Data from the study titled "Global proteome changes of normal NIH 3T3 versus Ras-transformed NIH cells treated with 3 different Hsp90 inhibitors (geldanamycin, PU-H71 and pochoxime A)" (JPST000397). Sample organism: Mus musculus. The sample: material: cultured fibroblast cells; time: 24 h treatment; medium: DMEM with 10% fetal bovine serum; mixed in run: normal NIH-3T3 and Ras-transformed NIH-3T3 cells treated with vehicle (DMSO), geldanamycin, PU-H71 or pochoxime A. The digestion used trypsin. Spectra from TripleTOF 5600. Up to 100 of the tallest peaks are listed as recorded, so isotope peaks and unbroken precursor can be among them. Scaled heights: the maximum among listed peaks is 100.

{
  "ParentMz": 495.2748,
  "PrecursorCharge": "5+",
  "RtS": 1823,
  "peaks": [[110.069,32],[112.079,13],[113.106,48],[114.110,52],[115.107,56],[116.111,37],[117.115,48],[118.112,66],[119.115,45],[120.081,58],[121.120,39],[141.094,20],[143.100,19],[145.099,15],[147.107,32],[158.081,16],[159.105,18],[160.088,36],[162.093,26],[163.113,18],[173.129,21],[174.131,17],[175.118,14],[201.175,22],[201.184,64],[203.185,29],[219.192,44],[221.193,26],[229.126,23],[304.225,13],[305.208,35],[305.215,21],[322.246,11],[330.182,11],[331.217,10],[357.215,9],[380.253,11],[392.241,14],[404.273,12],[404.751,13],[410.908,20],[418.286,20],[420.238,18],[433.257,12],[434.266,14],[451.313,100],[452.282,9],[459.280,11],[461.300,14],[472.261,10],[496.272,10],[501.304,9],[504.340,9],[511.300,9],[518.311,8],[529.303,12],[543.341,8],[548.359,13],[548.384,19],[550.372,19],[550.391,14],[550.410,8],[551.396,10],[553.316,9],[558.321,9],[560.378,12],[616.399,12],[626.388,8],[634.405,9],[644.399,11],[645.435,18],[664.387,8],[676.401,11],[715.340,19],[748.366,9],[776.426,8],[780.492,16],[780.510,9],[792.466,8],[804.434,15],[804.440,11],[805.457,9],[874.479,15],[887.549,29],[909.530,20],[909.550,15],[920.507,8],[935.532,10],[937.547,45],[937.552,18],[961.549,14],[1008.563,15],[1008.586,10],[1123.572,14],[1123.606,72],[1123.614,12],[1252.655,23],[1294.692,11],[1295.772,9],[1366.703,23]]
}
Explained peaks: 451.313 y1 +K[+304.2054]; 550.391 y2 +V; 560.378 b2 +[+304.2054]-RV; 331.217 b3^2 +T; 404.751 b4^2 +F; 937.547 b5 +E; 1008.586 b6 +A; 1123.606 b7 +D; 1252.655 b8 +E; 1366.703 b9 +N; 748.366 b10^2 +E; 644.399 b3-NH3; 920.507 b5-NH3; 909.550 a5; 305.215 tag ion; 113.106 tag reporter; 114.110 tag reporter; 115.107 tag reporter; 116.111 tag reporter; 117.115 tag reporter; 118.112 tag reporter; 119.115 tag reporter; 121.120 tag reporter; 551.396 y2 iso1
ID: [+304.2054]-RVTFEADENENITVVK[+304.2054] [99%]
Modifications: an iTRAQ 8-plex tag on the N-terminus and an iTRAQ 8-plex tag on K16
Theoretical neutral mass: 2471.3481 Da
Precursor error: -4.2 ppm
Explained intensity: 38%
Backbone bonds with an ion: 11 of 15
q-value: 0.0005
Source protein: MICOS complex subunit Mic19 (Chchd3, Q9CRB9)
Taxon: Mus musculus
Measured neutral mass: 2471.338 Da
Stretches of unproven order: R1-V2, N11-V14